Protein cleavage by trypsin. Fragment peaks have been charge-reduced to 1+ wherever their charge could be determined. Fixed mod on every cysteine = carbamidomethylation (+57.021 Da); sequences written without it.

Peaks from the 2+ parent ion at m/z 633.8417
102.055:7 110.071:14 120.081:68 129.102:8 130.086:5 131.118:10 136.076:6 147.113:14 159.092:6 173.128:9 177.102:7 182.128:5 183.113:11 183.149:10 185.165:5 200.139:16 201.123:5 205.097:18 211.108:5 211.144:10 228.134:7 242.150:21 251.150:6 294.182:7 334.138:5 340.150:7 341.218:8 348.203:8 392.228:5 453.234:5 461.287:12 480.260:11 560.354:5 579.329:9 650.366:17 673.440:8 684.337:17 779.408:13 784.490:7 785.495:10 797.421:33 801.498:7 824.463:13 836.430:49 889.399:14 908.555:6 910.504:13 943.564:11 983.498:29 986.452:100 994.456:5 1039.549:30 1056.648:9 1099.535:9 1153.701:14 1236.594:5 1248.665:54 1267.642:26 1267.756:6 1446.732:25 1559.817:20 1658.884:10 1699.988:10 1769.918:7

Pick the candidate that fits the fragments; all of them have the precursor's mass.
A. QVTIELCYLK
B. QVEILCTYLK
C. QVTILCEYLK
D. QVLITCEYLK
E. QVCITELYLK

(B)

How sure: 99%
Peak assignments:
immonium E: 102.06
y1-H2O: 129.10
y1-NH3: 130.09
immonium Y: 136.08
y1: 147.11
a2: 200.14
b2-NH3: 211.11
b2: 228.13
b3-NH3: 340.15
b4-NH3: 453.23
y5: 684.34
y6-H2O: 779.41
y6: 797.42
y7: 910.50
y8: 1039.55